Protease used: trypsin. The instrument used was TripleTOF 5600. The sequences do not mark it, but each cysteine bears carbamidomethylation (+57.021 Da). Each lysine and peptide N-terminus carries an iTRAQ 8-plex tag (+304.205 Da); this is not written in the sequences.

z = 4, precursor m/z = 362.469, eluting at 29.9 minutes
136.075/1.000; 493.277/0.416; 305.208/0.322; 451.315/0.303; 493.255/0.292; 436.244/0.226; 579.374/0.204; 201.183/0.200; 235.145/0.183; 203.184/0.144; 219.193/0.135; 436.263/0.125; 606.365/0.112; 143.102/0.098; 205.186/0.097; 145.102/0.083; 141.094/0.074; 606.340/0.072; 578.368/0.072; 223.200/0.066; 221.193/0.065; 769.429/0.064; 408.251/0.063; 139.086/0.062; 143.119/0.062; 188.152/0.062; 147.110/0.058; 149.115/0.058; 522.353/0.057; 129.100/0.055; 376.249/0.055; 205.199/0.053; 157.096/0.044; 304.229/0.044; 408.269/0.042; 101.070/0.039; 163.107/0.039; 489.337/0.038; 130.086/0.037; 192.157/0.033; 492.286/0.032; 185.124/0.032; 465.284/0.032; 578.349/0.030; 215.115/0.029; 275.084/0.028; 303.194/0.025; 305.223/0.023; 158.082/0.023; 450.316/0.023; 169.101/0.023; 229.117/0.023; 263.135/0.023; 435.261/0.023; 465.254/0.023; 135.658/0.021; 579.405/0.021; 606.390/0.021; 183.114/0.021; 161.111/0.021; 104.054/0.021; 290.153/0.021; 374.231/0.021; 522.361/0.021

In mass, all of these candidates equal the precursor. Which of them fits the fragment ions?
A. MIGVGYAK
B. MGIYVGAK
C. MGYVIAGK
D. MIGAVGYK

Answer: B, MGIYVGAK. Compare the matched b and y ions: 3 for A, 6 for B, 3 for C and 2 for D.

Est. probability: 99%
Assignments: 104.054 (immonium M), 136.075 (immonium Y), 157.096 (int VG), 408.251 (a1), 451.315 (y1), 465.284 (a2), 493.277 (b2), 522.353 (y2), 578.368 (a3), 579.374 (y3), 606.365 (b3), 769.429 (b4)